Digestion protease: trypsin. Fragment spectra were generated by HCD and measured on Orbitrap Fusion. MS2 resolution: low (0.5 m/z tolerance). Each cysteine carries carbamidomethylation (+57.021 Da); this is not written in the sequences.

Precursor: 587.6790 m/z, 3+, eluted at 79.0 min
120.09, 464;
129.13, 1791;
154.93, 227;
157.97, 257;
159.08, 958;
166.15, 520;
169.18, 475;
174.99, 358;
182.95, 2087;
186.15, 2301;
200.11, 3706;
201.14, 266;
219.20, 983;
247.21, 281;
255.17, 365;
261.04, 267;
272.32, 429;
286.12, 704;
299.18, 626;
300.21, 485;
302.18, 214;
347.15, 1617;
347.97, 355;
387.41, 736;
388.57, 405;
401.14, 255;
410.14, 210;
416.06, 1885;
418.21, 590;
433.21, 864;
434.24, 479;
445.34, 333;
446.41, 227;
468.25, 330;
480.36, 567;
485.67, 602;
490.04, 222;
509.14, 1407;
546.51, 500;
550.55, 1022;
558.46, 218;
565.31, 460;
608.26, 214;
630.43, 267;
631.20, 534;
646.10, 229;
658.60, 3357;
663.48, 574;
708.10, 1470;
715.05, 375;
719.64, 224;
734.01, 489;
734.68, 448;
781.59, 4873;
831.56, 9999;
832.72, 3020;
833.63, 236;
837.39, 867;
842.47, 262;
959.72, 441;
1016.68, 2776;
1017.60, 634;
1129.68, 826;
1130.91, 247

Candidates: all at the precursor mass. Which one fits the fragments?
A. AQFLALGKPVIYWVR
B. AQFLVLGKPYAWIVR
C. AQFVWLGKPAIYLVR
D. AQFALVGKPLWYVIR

C
Series b and y, matched ions: 6 for A, 6 for B, 19 for C and 9 for D.

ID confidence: 0.99
Fragment ions: imm(F) at 120.09, imm(W) at 159.08, b2+ at 200.11, b3+ at 347.15, y3+ at 387.41, y7++ at 416.06, y8++ at 480.36, y9++ at 509.14, y10++ at 565.31, y11++ at 658.60, y5+ at 663.48, y12++ at 708.10, y6+ at 734.68, y13++ at 781.59, y7+ at 831.56, y7+ iso1 at 832.72, y8+ at 959.72, y9+ at 1016.68, y9+ iso1 at 1017.60, y10+ at 1129.68